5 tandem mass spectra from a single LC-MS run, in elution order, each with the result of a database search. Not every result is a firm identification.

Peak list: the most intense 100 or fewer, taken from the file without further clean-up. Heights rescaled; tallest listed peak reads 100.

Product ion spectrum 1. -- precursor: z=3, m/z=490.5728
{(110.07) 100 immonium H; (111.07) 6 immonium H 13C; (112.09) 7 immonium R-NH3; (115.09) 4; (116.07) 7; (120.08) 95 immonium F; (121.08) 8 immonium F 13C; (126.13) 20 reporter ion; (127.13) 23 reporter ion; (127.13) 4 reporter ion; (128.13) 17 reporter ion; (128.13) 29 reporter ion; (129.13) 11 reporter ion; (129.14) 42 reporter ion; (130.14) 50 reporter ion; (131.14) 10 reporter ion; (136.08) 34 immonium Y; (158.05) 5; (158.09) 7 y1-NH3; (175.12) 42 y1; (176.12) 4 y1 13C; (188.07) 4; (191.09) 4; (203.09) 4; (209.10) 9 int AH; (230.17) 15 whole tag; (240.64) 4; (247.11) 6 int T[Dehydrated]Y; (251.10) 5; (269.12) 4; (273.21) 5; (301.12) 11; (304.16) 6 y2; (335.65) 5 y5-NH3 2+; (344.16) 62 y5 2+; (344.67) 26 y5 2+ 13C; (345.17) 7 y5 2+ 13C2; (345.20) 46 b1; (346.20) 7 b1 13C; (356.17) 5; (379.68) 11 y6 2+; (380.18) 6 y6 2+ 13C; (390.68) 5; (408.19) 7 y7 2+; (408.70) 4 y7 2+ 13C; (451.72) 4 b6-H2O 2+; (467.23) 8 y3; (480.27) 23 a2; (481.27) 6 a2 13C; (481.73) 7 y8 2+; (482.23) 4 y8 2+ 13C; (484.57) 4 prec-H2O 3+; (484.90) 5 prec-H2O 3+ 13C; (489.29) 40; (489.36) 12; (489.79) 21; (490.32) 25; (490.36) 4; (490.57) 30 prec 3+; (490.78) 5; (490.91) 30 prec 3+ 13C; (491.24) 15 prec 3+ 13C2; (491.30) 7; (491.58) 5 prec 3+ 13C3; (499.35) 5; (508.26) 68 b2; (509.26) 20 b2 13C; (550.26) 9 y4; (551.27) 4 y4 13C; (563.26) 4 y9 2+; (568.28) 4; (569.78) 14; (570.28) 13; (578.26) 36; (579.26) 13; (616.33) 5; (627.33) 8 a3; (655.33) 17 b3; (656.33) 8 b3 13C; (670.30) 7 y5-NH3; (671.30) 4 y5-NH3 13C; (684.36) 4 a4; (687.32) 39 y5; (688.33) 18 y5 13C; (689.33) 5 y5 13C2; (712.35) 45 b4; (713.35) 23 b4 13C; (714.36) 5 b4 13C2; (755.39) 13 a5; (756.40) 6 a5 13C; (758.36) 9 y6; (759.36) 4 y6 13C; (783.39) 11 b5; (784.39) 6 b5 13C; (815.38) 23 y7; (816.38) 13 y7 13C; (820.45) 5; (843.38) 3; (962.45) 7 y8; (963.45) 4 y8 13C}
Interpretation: [TMT6plex]-DYFGAHT[Dehydrated]YER, good
Formula: C65[13C]4H93N16[15N]O19 | Theoretical neutral mass: 1468.6938 Da | Backbone bonds with an ion: 9 of 9 | Order taken from the database: none

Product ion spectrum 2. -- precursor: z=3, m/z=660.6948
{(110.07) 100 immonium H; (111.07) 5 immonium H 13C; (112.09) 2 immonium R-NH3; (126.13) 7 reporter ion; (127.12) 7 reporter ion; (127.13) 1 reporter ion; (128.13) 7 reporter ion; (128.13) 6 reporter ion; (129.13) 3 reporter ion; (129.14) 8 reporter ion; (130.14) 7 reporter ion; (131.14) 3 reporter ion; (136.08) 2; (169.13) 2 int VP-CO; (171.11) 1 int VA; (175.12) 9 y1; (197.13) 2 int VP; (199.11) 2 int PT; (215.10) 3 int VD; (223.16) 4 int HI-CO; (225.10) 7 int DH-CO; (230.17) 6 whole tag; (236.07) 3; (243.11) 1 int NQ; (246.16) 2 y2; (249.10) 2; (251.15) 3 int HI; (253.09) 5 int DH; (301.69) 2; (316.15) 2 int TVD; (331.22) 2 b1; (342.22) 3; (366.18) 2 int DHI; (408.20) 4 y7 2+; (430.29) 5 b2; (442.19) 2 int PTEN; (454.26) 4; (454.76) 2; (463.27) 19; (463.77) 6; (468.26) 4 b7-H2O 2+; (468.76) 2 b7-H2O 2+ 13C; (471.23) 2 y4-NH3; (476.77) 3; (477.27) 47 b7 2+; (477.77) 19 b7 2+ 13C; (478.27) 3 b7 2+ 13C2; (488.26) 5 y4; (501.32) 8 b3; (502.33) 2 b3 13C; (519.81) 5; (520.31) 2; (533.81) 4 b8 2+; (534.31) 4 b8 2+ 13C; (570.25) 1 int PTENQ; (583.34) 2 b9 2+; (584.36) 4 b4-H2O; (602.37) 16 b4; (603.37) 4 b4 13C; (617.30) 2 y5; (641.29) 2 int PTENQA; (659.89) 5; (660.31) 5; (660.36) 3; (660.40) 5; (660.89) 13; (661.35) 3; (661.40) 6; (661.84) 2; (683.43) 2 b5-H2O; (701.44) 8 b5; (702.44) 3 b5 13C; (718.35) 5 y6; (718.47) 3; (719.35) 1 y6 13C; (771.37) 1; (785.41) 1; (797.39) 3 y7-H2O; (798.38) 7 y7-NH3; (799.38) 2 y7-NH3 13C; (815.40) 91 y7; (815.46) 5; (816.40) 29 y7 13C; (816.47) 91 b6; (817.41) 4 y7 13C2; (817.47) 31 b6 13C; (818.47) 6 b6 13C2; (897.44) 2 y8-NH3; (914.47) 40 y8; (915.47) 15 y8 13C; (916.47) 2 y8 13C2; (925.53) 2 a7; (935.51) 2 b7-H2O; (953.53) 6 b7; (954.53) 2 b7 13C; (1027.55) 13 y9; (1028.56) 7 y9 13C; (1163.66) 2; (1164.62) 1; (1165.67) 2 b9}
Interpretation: [TMT6plex]-TVATVDHIVPTENQAR, firm
Formula: C82[13C]4H143N24[15N]O28 | Theoretical neutral mass: 1979.0639 Da | Backbone bonds with an ion: 14 of 15 | Order taken from the database: N13-Q14

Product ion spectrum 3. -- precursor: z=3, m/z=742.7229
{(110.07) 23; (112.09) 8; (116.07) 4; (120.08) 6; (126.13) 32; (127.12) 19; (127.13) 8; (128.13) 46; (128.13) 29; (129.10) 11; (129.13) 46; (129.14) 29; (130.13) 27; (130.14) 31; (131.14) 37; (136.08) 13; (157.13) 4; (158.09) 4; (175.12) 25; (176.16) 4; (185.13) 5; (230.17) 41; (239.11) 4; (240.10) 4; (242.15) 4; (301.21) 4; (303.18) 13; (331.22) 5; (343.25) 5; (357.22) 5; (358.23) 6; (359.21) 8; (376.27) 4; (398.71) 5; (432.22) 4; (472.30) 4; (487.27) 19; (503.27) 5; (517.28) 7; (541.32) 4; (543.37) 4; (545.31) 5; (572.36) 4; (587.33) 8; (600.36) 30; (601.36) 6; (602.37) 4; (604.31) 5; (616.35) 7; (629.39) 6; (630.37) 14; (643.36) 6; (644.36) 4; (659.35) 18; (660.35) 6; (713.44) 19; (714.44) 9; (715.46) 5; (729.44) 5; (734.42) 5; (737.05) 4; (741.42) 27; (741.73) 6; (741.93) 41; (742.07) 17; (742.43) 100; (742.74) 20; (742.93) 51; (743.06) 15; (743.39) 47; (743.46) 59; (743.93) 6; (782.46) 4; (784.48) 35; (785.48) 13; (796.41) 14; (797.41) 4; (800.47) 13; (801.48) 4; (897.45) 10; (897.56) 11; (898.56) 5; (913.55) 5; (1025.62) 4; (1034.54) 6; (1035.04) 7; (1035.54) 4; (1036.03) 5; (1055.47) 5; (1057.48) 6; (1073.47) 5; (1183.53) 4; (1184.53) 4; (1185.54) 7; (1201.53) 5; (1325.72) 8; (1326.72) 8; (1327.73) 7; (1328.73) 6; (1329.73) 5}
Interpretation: unknown

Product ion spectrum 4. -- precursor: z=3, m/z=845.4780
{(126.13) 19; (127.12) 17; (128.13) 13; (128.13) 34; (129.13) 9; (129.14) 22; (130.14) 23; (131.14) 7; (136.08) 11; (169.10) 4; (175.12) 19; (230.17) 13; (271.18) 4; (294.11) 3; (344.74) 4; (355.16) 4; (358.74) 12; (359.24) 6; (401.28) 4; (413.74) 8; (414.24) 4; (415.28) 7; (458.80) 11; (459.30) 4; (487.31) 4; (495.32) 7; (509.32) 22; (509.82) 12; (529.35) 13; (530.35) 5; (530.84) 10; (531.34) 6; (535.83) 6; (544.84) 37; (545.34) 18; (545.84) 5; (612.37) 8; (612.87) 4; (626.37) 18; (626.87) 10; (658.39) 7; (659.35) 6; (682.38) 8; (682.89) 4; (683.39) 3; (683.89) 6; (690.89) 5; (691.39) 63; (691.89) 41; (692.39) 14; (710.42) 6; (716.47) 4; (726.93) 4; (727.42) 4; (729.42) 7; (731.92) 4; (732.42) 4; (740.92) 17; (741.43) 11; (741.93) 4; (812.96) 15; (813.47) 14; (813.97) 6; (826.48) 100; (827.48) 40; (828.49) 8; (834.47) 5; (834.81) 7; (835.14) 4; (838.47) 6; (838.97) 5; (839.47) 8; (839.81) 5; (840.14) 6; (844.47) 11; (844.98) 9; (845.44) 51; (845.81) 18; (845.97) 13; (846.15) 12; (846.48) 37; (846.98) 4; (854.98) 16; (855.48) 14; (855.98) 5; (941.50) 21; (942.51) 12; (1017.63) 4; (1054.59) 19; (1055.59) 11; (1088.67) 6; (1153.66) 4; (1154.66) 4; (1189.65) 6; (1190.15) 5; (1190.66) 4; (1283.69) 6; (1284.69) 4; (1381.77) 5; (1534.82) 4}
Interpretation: no reliable match

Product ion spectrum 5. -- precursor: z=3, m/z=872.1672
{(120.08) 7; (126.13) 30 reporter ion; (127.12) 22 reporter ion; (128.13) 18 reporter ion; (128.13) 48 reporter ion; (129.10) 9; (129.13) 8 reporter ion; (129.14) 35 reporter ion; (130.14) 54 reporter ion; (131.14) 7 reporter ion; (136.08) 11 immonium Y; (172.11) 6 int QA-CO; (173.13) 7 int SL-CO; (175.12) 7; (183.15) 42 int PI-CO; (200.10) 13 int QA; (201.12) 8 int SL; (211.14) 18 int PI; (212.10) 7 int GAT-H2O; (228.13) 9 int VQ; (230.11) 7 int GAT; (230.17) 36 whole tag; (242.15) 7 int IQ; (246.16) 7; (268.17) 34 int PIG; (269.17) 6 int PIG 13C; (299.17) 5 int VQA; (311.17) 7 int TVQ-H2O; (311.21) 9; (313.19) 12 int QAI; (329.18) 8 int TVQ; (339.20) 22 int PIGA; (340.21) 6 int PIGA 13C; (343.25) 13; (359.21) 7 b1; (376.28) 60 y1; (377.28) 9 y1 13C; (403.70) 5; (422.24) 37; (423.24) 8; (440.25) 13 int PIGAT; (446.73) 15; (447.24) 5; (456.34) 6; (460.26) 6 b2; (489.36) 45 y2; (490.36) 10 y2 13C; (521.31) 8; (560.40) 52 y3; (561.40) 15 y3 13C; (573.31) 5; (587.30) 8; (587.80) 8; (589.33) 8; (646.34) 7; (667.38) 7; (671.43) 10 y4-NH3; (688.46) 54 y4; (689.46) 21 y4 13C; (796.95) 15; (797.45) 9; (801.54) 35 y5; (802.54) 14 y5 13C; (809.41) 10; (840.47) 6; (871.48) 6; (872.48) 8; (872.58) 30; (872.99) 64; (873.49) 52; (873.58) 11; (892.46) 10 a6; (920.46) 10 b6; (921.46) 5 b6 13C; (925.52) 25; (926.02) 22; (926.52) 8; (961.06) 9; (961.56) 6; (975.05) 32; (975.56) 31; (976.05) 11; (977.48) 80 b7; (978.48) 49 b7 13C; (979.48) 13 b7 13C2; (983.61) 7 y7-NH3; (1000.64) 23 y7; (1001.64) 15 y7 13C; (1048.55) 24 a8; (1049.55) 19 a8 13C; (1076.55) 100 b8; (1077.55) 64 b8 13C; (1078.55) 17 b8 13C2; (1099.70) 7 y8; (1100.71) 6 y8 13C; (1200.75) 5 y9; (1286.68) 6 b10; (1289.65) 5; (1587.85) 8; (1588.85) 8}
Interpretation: [TMT6plex]-ETYN[Ammonia-loss]SLGVPIGATVQAIQAIK[TMT6plex], fair

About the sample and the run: The analysed material came from Synechococcus elongatus PCC 7942 = FACHB-805. The sample: strain: PCC 7942; time: dawn; extract: soluble supernatant fraction. Peptides were generated by digestion with trypsin. Instrument: Orbitrap Fusion Lumos; fragmentation: HCD.